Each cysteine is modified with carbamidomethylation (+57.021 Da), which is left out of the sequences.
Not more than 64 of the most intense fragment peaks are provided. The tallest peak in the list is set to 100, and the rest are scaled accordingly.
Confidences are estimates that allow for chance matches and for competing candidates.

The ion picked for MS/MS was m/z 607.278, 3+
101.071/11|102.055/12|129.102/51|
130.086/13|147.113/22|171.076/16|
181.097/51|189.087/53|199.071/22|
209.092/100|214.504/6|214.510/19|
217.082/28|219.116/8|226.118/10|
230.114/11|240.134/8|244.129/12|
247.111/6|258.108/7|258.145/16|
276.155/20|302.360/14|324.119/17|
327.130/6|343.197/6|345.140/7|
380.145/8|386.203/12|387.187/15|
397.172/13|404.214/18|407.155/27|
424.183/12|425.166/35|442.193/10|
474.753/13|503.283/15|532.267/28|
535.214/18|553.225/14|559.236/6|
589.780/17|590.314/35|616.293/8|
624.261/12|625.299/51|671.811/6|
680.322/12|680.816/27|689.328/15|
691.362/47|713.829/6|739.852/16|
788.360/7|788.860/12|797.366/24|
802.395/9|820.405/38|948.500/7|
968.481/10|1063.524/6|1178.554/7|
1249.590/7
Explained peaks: y1 (147.113) | y2 (276.155) | y3 (404.214) | y4 (503.283) | y5 (590.314) | y6 (691.362) | y7 (820.405) | y8 (948.500) | y8++ (474.753) | y9 (1063.524) | y9++ (532.267) | y10 (1178.554) | y10++ (589.780) | y11 (1249.590) | y11++ (625.299) | y12++ (689.328) | y13++ (739.852) | y14++ (797.366) | y1-H2O (129.102) | y1-NH3 (130.086) | y2-H2O (258.145) | y3-H2O (386.203) | y3-NH3 (387.187) | y7-H2O (802.395) | y11-H2O++ (616.293) | y12-H2O++ (680.322) | y12-NH3++ (680.816) | y14-H2O++ (788.360) | y14-NH3++ (788.860) | b2-H2O (209.092) | b3-H2O (324.119) | b4-H2O (425.166) | b5-H2O (553.225) | b6-H2O (624.261) | a1 (102.055) | TS-H2O internal (171.076) | TS internal (189.087) | DT-H2O internal (199.071) | DT internal (217.082) | TQ internal (230.114) | DK internal (244.129) | QE internal (258.108) | DTQ-H2O internal (327.130) | DTQ internal (345.140) | PDTQ internal (442.193) | immonium Q (101.071)
Match: EPDTQADDKETSVQEK
Confidence in the match: near certain
Mods: none; Theoretical neutral mass: 1818.8119 Da; Matched intensity: 80%; Cleavages seen: 14 of 15; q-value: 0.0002; Neutral mass: 1818.812 Da

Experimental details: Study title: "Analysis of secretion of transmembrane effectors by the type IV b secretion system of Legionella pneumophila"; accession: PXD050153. The sample comes from Legionella pneumophila. The study asks how transmembrane-domain effectors of Legionella pneumophila are secreted by the type IVb (Dot/Icm) secretion system. Bacterial crude membranes were separated on a sucrose density gradient into 12 fractions, and fractions were analysed by in-gel digestion and LC-MS/MS to profile effector localisation. Some inner membrane samples were urea-extracted before analysis. Proteins were proteolysed with trypsin. Fragmentation: HCD; instrument: Q Exactive.